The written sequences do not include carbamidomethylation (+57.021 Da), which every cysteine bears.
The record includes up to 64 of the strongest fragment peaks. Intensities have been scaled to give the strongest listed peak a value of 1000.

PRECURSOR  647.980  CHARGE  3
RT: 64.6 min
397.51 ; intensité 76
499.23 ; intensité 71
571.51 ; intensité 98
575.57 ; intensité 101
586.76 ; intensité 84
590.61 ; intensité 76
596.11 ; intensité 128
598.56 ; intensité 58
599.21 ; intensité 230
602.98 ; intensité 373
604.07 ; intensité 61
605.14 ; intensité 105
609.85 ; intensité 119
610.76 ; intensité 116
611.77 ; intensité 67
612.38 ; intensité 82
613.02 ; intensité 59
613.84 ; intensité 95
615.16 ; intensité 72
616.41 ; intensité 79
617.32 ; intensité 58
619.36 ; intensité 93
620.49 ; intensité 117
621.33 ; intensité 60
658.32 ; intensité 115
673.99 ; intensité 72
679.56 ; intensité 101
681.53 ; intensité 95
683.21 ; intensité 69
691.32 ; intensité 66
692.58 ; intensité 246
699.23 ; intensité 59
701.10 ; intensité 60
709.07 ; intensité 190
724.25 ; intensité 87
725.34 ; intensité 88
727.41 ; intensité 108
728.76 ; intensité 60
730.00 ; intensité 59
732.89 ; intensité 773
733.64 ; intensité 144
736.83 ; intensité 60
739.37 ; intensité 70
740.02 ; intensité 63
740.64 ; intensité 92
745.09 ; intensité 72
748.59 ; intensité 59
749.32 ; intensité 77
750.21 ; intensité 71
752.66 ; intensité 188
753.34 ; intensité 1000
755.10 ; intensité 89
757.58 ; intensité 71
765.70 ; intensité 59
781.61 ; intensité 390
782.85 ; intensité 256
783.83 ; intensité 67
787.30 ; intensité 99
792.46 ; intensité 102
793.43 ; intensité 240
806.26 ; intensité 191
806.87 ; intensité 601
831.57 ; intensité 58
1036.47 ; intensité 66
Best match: DDKTVPHIGWNSCAVRS [high]
PTMs: only the fixed ones
Cleavages seen: 6 of 16
Source protein: Imidazole glycerol phosphate synthase hisHF (his4, O94303)
Protein positions: 112-128
Species: Schizosaccharomyces pombe
Measured neutral mass: 1940.918 Da
Fragment matches: 679.56 = y6; 1036.47 = y9; 692.58 = y12++; 792.46 = y14++; 571.51 = y15+++; 609.85 = y16+++; 732.89 = y13-H2O++; 575.57 = y10++ or b10++; 793.43 = y7 or b7

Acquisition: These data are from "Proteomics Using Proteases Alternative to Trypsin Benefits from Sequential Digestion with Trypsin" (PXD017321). Species sampled: Schizosaccharomyces pombe OY26. Conditions of this sample: strain: oy26; material: whole cell lysate; extract: in-gel digest with AspN. The protease used was Asp-N. The fragmentation method was CID, and the measurements were made on LTQ Orbitrap Elite. Fragment tolerance: 0.5 m/z.